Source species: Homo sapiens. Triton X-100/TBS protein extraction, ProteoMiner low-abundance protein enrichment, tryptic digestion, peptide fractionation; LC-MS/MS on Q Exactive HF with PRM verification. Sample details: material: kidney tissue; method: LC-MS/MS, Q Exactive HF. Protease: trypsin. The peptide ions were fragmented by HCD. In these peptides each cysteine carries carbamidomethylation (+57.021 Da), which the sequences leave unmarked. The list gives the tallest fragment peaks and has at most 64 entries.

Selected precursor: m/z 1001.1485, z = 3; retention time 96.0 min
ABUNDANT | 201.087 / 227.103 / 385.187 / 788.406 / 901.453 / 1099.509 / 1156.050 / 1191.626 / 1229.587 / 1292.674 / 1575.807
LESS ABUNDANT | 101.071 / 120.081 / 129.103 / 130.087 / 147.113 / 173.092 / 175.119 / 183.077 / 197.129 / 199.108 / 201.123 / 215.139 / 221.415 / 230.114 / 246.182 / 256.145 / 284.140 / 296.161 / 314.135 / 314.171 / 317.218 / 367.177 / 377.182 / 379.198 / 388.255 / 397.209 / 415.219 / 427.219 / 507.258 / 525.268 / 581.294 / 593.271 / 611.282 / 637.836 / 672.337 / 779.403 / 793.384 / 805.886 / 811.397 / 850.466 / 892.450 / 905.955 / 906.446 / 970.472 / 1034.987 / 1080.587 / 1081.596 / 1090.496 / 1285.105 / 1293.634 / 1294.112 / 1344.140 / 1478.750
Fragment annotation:
101.071 → Q immonium
120.081 → F immonium
129.103 → y1-H2O
130.087 → y1-NH3
147.113 → y1
173.092 → a2
183.077 → b2-H2O
201.087 → b2
246.182 → y2
296.161 → b3-H2O
314.171 → b3
317.218 → y3
377.182 → internal-TQF
388.255 → y4
397.209 → b4-H2O
415.219 → b4
525.268 → b5-H2O
672.337 → b6-H2O
805.886 → y15^2+
970.472 → y18^2+
1034.987 → y19^2+
1090.496 → y20-H2O^2+
1099.509 → y20^2+
1156.050 → y21^2+
1229.587 → y22^2+
1285.105 → y23-NH3^2+
1344.140 → y24^2+
Proposed sequence: EALTQFIEEESLSDYDRDAEASLAAVK with an M+1 precursor
Chance of being right: 90%
Modified residues: none; Calculated mass: 2999.4248 Da; Cleavages seen: 13 of 26; Protein's organism: Homo sapiens; Residues whose order the peaks leave open: E1-A2, E10-L12, S13-L23